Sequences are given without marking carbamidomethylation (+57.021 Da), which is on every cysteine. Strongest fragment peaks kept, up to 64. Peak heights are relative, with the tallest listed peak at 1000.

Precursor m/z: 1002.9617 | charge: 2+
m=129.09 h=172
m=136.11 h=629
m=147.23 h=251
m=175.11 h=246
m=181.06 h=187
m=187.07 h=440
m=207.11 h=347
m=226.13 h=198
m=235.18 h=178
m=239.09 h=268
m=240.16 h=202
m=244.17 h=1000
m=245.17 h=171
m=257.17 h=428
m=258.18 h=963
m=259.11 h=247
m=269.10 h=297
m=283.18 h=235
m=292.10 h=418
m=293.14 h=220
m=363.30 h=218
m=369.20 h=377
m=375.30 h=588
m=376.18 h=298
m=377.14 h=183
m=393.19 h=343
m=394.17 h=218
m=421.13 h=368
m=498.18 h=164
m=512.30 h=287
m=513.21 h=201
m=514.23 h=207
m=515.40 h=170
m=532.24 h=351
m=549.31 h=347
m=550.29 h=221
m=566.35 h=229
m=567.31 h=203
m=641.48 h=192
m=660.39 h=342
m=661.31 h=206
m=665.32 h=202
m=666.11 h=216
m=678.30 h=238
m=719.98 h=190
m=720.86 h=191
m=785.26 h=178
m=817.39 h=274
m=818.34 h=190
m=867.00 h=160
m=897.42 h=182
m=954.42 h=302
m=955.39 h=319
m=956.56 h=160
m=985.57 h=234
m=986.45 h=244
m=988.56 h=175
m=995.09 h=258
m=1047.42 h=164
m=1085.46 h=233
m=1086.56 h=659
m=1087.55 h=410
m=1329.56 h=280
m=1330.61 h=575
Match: GEAYQQPGQYEEIHMPK 99%
Molecular formula: C88H129N23O29S
Bonds covered: 9 of 16
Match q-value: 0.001
Observed mass: 2003.909 Da
Order not fixed by the main ion series: G1-E2, P7-I13
Peak identities:
  129.09 y1-H2O
  136.11 Imm-Y
  147.23 y1
  187.07 b2
  226.13 y2-H2O
  244.17 y2
  258.18 b3
  375.30 y3
  393.19 a4
  421.13 b4
  512.30 y4
  532.24 b5-NH3
  549.31 b5
  660.39 b6-NH3
  665.32 y11^2
  719.98 y12-H2O^2

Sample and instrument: Sample conditions: organism: Salmonella enterica serovar Typhimurium; material: cells; medium: M9CA medium with glucose. The proteins underwent trypsin digestion. Note that the instrument was Orbitrap Fusion Lumos. Fragment tolerance: 0.5 m/z.